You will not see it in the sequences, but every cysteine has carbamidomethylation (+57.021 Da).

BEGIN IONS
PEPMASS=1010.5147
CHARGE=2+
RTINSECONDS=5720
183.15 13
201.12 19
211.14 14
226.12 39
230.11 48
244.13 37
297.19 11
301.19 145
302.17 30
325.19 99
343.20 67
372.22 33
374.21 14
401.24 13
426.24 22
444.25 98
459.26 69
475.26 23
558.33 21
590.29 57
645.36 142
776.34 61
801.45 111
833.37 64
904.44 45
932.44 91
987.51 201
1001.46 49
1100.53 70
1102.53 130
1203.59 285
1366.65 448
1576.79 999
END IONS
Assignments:
  301.19 y3 +PGK
  372.22 y4 +A
  459.26 y5 +S
  558.33 y6 +V
  645.36 y7 +S
  801.45 y9 +GV
  987.51 y11 +GE
  1102.53 y12 +D
  1203.59 y13 +T
  1366.65 y14 +Y
  1576.79 y16 +PI
  244.13 b2 +(+43.01)-VT
  343.20 b3 +V
  444.25 b4 +T
  226.12 b2-H2O
  325.19 b3-H2O
  426.24 b4-H2O
  183.15 int(PI-CO)
  201.12 int(TV)
  211.14 int(PI)
  374.21 int(PIY)
  475.26 int(TPIY)
  590.29 int(PIYTD)
ID: (+43.01)-VTVTPIYTDGEGVSVSAPGK
How sure: 0.80
Observed mass: 2019.015 Da

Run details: Taxonomy: Homo sapiens. Experimental condition: clinical group: ovarian cancer metastasis; extract: ECM enrichment, urea solubilization, trypsin digest. The sample was digested using trypsin. Mass spectrometer: Q Exactive.